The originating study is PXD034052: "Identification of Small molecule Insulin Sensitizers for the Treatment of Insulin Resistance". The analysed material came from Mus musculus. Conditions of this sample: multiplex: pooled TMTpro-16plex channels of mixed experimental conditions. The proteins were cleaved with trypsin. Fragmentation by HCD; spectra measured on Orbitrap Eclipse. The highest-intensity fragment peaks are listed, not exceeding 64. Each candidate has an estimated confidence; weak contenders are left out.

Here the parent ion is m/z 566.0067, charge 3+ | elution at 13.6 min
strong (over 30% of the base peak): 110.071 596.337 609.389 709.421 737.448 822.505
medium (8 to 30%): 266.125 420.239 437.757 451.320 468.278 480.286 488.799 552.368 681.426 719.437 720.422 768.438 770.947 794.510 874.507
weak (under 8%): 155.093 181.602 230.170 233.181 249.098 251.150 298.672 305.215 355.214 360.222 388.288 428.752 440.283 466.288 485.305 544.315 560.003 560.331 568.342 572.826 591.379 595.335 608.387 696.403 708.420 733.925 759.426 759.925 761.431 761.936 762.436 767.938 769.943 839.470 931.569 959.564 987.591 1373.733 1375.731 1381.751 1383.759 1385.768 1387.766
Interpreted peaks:
110.071  H immonium
251.150  int IH
266.125  int HQ
305.215  intact tag
360.222  y4-H2O^2+
428.752  y5-H2O^2+
437.757  y5^2+
440.283  a1
451.320  y1
468.278  b1
480.286  b5^2+
544.315  b6^2+
552.368  y2
560.003  prec-H2O^3+
560.331  prec-NH3^3+
568.342  a2
572.826  b7^2+
591.379  y3-H2O
596.337  b2
609.389  y3
681.426  a3
709.421  b3
719.437  y4-H2O
720.422  y4-NH3
737.448  y4
794.510  a4
822.505  b4
874.507  y5
931.569  a5
959.564  b5
987.591  y6
ID: [TMTpro]-YQLIHQGTK[TMTpro]
Confidence in the match: very high
Modified residues: a TMTpro tag on the N-terminus and a TMTpro tag on K9
Elemental formula: C65[13C]14H128N16[15N]4O20
Intensity explained: 82%
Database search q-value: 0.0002
Measured neutral mass: 1694.998 Da
Specificity: one end was not made by the enzyme
Stretches of unproven order: none